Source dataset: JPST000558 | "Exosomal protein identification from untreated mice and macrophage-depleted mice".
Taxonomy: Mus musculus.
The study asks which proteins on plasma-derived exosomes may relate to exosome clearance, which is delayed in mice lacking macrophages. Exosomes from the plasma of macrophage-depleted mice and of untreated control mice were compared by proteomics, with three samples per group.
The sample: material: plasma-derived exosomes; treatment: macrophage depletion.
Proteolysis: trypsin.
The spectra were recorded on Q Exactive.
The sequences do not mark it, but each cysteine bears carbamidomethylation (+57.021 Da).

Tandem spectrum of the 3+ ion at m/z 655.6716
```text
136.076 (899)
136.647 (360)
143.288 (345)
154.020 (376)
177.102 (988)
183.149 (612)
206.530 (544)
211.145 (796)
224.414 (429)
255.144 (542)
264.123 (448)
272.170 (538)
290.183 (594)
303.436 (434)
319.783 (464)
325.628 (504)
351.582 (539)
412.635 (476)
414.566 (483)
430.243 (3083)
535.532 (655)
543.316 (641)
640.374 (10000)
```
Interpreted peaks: y_2 at 272.170, y_4 at 430.243, y_5 at 543.316, y_6 at 640.374, b_2 at 211.145, y_2-NH3 at 255.144, a_2 at 183.149, imm Y at 136.076
ID: LPIICFDYGM[Oxidation]VPISAPR
Match probability: 90%
Modified residues: oxidation on M10
Elemental formula: C90H141N21O24S2
Monoisotopic mass: 1963.9900 Da
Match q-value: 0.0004
Protein match: Murinoglobulin-1 (Mug1, P28665)
Residues: 676-692
Order not fixed by the main ion series: L1-P2, I3-V11, S14-A15, P16-R17